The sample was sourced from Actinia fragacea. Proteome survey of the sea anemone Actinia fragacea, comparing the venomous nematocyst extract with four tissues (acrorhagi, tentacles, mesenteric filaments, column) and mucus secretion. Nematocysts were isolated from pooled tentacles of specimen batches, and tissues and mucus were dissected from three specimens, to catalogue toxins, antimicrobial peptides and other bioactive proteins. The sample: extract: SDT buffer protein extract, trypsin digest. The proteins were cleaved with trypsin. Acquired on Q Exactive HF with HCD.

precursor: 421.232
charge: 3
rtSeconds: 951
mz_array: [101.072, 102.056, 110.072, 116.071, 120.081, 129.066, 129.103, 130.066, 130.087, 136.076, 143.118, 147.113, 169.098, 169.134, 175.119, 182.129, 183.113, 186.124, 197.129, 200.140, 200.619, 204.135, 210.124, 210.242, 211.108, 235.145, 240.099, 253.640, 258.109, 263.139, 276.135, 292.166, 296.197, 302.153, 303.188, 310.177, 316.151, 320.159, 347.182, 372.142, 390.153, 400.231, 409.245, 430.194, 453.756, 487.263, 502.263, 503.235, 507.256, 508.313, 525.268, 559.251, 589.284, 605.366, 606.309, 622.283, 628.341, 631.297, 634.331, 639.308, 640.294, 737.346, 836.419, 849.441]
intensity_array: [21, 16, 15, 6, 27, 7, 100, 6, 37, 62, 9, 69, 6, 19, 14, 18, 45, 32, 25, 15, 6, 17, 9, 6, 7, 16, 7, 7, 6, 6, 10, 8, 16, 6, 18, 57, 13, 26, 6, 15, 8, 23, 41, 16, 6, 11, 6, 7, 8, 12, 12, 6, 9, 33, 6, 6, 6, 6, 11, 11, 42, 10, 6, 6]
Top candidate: QVGKEDPVVYK
Match probability: 0.99
Modified residues: none
Share of listed intensity explained: 65%
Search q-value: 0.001
From protein: Lamin-A-like isoform X2 (LOC116306100, A0A6P8IXY5)
Position in protein: 472-482
Peaks accounted for: 129.103 is y1-H2O+; 147.113 is y1+; 136.076 is imm Y; 310.177 is y2+; 640.294 is b6-NH3+; 409.245 is y3+; 130.087 is y1-NH3+; 605.366 is y5+; 186.124 is GK internal; 320.159 is b6-H2O++; 197.129 is PV internal; 101.072 is a1+; 169.134 is PV-CO internal; 303.188 is y5++; 102.056 is imm E; 296.197 is PVV internal; 430.194 is GKED internal; 200.140 is a2+; 525.268 is b5-NH3+; 508.313 is y4+; 639.308 is b6-H2O+; 737.346 is b7-NH3+; 210.124 is b2-H2O+; 292.166 is y2-H2O+; 211.108 is b2-NH3+; 263.139 is b5-NH3++; 849.441 is y7+; 836.419 is b8-NH3+